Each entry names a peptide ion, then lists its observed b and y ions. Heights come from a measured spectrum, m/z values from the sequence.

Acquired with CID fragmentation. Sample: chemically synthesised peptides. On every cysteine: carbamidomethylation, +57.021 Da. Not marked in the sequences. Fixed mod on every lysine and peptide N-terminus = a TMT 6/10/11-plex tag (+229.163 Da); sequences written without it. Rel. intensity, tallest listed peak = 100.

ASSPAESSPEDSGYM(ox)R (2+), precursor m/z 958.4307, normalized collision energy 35
475.271 20 b3
629.271 60 y5
744.298 10 y6
772.404 30 b6
946.468 10 b8
1144.458 20 y10
1172.563 10 b10
1287.590 100 b11
1441.590 20 y13

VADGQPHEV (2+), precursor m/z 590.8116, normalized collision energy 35
329.239 2 b1
384.188 2 y3
400.276 1 b2
467.751 43 b7²⁺
481.241 20 y4
515.303 21 b3
532.272 100 b8²⁺
572.324 8 b4
666.321 11 y6
700.383 51 b5
797.435 2 b6
852.385 1 y8
934.494 4 b7

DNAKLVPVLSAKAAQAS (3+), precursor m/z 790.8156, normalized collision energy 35
345.197 2 b1
444.271 9 b4²⁺
447.220 1 y5
500.813 19 b5²⁺
550.347 100 b6²⁺
598.874 2 b7²⁺
636.380 2 y11²⁺
648.408 11 b8²⁺
704.950 9 b9²⁺
748.466 6 b10²⁺
804.478 3 y6
875.515 4 y7
921.085 1 y14²⁺
956.603 1 y15²⁺
962.547 13 y8
998.132 3 b13²⁺
1000.619 3 b5
1033.651 7 b14²⁺
1075.631 6 y9
1097.680 2 b15²⁺
1099.688 7 b6
1174.699 1 y10
1271.752 29 y11